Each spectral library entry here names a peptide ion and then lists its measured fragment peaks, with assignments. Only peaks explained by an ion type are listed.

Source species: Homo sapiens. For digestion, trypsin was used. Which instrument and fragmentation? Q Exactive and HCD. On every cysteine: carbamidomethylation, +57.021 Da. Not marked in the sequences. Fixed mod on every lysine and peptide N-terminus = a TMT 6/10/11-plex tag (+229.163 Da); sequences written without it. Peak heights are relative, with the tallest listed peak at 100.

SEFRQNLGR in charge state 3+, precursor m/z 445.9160
```text
(120.081 81) = Imm-F
(158.092 37) = y1-NH3+
(175.119 71) = y1+
(230.170 100) = intact tag
(232.140 14) = y2+
(289.207 18) = a1+
(317.202 17) = b1+
(345.225 39) = y3+
(418.251 34) = a2+
(442.240 25) = y4-NH3+
(459.268 67) = y4+
(496.260 72) = b6++
(510.273 20) = y8++
(565.317 30) = a3+
(570.300 32) = y5-NH3+
(587.327 38) = y5+
```
Est. probability: 0.99

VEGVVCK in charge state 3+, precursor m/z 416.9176
```text
(133.043 6) = Imm-C(cam)
(230.170 51) = intact tag
(260.143 2) = y2-NH3++
(268.656 7) = y2++
(301.244 12) = a1+
(329.238 16) = b1+
(359.249 2) = y1-NH3+
(376.275 47) = y1+
(430.286 4) = a2+
(458.281 30) = b2+
(487.307 5) = a3+
(515.302 100) = b3+
(519.281 3) = y2-NH3+
(536.306 78) = y2+
(586.376 41) = a4+
(614.371 48) = b4+
(635.375 13) = y3+
(713.439 4) = b5+
```
Est. probability: 0.99